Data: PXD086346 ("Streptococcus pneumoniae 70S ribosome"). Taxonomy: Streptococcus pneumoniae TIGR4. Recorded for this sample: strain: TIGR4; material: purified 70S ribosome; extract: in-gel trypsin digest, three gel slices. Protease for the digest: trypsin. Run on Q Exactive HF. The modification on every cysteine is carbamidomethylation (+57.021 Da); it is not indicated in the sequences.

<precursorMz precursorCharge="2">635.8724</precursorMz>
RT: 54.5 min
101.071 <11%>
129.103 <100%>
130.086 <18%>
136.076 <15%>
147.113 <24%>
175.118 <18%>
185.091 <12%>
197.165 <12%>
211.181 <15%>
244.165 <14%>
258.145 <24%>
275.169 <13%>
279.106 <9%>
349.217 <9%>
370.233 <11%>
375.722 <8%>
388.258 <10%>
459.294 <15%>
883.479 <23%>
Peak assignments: 147.11 (y1) | 275.17 (y2) | 388.26 (y3) | 459.29 (y4) | 883.48 (b8) | 129.10 (y1-H2O) | 130.09 (y1-NH3) | 258.15 (y2-NH3) | 101.07 (imm. Q)
Proposed peptides:
1. KIQEALEALQK - high, 90%
Modifications: none; Chemical formula: C56H99N15O18; Monoisotopic mass: 1269.7293 Da; Mass error: +0.8 ppm; Cleavages seen: 4 of 10; From protein: Riboflavin biosynthesis protein RibBA (ribAB, A0A0H2UN41); Neutral mass: 1269.730 Da; Order taken from the database: K1-E7